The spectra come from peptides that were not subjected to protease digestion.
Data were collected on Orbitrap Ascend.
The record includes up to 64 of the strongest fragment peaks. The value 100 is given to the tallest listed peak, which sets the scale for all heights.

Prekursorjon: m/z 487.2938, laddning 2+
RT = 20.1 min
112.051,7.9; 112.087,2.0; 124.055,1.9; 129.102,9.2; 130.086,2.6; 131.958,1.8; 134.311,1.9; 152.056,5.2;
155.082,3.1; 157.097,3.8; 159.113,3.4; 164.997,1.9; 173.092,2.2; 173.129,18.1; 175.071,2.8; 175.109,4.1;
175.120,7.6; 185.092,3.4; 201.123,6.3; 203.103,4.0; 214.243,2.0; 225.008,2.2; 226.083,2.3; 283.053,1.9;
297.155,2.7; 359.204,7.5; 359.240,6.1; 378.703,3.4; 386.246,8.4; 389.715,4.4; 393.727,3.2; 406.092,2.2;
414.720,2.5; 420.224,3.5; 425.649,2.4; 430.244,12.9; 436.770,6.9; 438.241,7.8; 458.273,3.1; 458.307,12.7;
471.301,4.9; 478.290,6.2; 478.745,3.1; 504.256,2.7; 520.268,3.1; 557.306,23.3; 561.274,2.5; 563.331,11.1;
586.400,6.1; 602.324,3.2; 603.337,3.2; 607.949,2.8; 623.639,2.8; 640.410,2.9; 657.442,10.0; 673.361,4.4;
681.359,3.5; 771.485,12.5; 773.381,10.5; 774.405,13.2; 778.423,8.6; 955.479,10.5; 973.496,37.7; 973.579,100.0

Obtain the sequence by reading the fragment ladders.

For precursor m/z 487.2938 and charge 2+: neutral mass 972.573 Da.

Here is the y series, read from the C-terminus and starting from water plus a proton (19.018):
y1 175.120: +156.102 = R
y3 359.240: +184.120 = possibly A + L/I (order not shown)
y4 458.307: +99.067 = V
y5 586.400: +128.093 = K
y6 657.442: +71.042 = A
y7 771.485: +114.043 = N
The gap from the last y ion to the whole peptide (MH+) is 202.10, which corresponds to possibly A + M, or C + V, or T + T (order not shown)

Combined: [gap 202.10]NAKV[gap 184.120]R. These steps give only the mass of each gap.

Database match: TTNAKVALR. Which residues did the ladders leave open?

Gap 202.10 -> TT (202.095)
Gap 184.120 -> AL (184.121)
Whole peptide: calculated 972.572 Da, measured 972.573.

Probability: 0.99
Annotated peaks: 112.09 (immonium R-17); 175.11 (a2); 175.12 (y1); 185.09 (b2-18); 203.10 (b2); 359.24 (y3); 386.25 (y7^2); 436.77 (y8^2); 458.31 (y4); 478.29 (p-18^2); 586.40 (y5); 640.41 (y6-17); 657.44 (y6); 771.49 (y7); 973.58 (p)